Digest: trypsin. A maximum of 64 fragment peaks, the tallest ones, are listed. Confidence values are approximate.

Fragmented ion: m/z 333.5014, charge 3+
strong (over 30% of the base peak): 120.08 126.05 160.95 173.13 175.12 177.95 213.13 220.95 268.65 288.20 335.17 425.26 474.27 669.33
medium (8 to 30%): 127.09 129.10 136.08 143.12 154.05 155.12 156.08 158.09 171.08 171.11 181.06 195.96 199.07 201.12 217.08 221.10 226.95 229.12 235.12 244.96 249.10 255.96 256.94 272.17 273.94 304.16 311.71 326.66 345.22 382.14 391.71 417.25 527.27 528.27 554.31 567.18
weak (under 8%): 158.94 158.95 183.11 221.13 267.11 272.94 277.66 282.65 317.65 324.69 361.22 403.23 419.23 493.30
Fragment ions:
175.12	y1+ +R
288.20	y2+ +L
425.26	y3+ +H
213.13	y3++
554.31	y4+ +E
277.66	y4++
669.33	y5+ +D
335.17	y5++
391.71	y6++ +L
217.08	b2+ +ES
158.09	y1-NH3+
268.65	y4-H2O++
326.66	y5-NH3++
199.07	b2-H2O+
382.14	internal DEH
ID: ESLDEHLR (0.99)
Molecular formula: C41H67N13O16 | Calculated mass: 997.4829 Da | Error: -0.5 ppm | Backbone bonds with an ion: 6 of 7 | Source protein: PRP6 pre-mRNA processing factor 6 (PTSG_00931, F2TXX0) | Organism: Salpingoeca rosetta | Precursor neutral mass: 997.482 Da